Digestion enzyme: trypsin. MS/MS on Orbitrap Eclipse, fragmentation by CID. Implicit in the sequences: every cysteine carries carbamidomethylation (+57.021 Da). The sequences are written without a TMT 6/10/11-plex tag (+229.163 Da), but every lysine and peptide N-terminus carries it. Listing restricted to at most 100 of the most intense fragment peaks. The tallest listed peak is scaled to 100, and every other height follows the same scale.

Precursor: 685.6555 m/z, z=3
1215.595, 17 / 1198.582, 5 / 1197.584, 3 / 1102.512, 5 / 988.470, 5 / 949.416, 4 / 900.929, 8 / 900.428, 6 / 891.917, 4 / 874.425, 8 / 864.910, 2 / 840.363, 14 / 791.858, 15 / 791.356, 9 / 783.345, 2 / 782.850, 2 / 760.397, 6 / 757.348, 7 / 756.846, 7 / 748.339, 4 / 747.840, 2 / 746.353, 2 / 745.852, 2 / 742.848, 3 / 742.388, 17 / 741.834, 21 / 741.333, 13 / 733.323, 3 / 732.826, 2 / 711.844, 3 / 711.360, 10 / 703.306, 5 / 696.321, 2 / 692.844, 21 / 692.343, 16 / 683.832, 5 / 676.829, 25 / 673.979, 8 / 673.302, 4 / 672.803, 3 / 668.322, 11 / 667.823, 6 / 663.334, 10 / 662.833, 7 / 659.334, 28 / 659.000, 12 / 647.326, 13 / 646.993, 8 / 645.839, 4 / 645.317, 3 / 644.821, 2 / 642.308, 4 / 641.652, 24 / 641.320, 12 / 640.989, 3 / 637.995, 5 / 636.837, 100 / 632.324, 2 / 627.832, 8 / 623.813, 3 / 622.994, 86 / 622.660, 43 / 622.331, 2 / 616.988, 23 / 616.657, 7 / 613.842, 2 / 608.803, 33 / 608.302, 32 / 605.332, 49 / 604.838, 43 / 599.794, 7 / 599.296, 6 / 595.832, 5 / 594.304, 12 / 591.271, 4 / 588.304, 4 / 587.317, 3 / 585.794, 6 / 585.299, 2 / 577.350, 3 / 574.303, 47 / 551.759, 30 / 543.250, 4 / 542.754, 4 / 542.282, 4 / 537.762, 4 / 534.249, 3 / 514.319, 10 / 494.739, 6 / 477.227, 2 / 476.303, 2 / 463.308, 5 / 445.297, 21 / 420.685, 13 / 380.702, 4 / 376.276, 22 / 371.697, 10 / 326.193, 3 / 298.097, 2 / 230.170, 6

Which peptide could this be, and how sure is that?
1) TQDHYNNIHCS[Phospho]K [0.99]

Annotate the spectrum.
230.170 (whole tag) | 371.697 (y4-H3PO4 2+) | 376.276 (y1) | 420.685 (y4 2+) | 445.297 (y2-H3PO4) | 477.227 (y5 2+) | 494.739 (b6 2+) | 534.249 (y6 2+) | 542.282 (y7-H3PO4 2+) | 542.754 (b7-H2O 2+) | 543.250 (b7-NH3 2+) | 551.759 (b7 2+) | 574.303 (b3) | 591.271 (y7 2+) | 599.296 (b8-H2O 2+) | 599.794 (b8-H2O 2+ M+1) | 605.332 (y3-H3PO4) | 608.302 (b8 2+) | 608.803 (b8 2+ M+1) | 623.813 (y8-H3PO4 2+) | 667.823 (b9-H2O 2+) | 668.322 (b9-NH3 2+) | 672.803 (y8 2+) | 673.302 (y8 2+ M+1) | 676.829 (b9 2+) | 692.343 (y9-H3PO4 2+) | 692.844 (y9-H3PO4 2+ M+1) | 703.306 (y3) | 711.360 (b4) | 741.333 (y9 2+) | 741.834 (y9 2+ M+1) | 742.388 (y4-H3PO4) | 747.840 (b10-H2O 2+) | 748.339 (b10-NH3 2+) | 756.846 (b10 2+) | 757.348 (b10 2+ M+1) | 791.356 (b11-H3PO4 2+) | 791.858 (b11-H3PO4 2+ M+1) | 840.363 (y4) | 874.425 (b5) | 988.470 (b6) | 1102.512 (b7) | 1197.584 (b8-H2O) | 1215.595 (b8)